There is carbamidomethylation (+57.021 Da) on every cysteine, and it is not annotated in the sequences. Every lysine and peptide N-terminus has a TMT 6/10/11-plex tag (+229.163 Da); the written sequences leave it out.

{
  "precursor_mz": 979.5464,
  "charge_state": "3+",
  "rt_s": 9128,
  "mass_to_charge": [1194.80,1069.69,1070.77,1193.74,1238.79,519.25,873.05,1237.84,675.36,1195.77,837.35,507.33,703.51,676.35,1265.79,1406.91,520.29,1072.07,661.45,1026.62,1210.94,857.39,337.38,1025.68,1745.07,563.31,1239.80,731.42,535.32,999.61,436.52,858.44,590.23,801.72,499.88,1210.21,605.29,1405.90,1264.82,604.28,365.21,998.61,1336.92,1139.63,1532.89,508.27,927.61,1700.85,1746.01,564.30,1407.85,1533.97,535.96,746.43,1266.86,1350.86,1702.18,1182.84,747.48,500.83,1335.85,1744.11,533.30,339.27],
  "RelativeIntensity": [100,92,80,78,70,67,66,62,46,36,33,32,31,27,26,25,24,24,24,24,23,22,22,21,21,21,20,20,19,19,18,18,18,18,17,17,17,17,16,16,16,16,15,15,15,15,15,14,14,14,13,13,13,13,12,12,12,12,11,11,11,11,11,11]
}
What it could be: {"YAVPAPVAAPAPAPVAAPAPAPVAAPQQF": "99%"}
Molecular formula: C137[13C]4H215N32[15N]O35 | Monoisotopic mass: 2935.6163 Da | Mass error: +0.4 ppm | Bond coverage: 13 of 28 | Source protein: 40S ribosomal protein S3 (PAPYR_4798, A0ABQ8ULE9) | Protein positions: 236-264 | Species: Paratrimastix pyriformis | Precursor neutral mass: 2935.617 Da | Termini: one end was not made by the enzyme | Residues the ladder does not order: Y1-V3, P4-A5, P6-V7, P10-A11, P12-A13, P14-V15, P18-A19, P20-V23, P26-F29
Fragment annotation:
b8++: 499.88
y4: 519.25
y4 isotope: 520.29
b3: 563.31
y6: 661.45
b13++ or a5: 703.51
b5: 731.42
b15++: 801.72
b16++: 837.35
b7: 927.61
b8: 998.61
y10: 1025.68
b9: 1069.69
y12: 1193.74
b11: 1237.84
y13: 1264.82
y14: 1335.85
b13: 1405.90
b17: 1744.11

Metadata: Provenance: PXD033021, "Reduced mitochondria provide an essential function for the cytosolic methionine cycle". Material from Paratrimastix pyriformis was analysed. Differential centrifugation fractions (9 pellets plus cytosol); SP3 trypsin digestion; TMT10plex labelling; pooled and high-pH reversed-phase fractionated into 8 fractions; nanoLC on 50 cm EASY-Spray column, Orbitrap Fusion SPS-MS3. Experimental condition: material: cells; tmt channels: differential centrifugation subcellular fractions (LOPIT). Protease: trypsin. The peptide ions were fragmented by CID; the mass spectrometer was Orbitrap Fusion. Low-resolution MS/MS; allow 0.5 m/z on fragment masses.